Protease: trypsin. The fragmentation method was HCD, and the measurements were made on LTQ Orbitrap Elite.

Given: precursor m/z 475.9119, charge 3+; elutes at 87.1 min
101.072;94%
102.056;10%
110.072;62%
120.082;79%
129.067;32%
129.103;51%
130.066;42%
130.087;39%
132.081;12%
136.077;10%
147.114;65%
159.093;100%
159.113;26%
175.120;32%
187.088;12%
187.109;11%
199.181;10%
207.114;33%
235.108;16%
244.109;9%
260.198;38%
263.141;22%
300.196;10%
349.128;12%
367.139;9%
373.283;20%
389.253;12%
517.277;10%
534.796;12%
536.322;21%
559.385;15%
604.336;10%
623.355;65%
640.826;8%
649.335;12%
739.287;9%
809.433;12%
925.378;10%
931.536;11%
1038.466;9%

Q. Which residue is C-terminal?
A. Lysine [K].

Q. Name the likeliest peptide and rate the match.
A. GANDHGWESVLLK, probability 0.99

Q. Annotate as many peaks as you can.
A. 147.11 y1, 260.20 y2, 373.28 y3, 559.39 y5, 931.54 y8, 534.80 y9²⁺, 649.34 y11²⁺, 129.07 b2, 129.10 y1-H2O, 130.09 y1-NH3, 640.83 y11-NH3²⁺, 101.07 a2, 159.11 internal-SV-CO, 187.11 internal-SV, 244.11 internal-GW, 300.20 internal-SVL, 367.14 internal-NDH, 102.06 imm E, 110.07 imm H, 159.09 imm W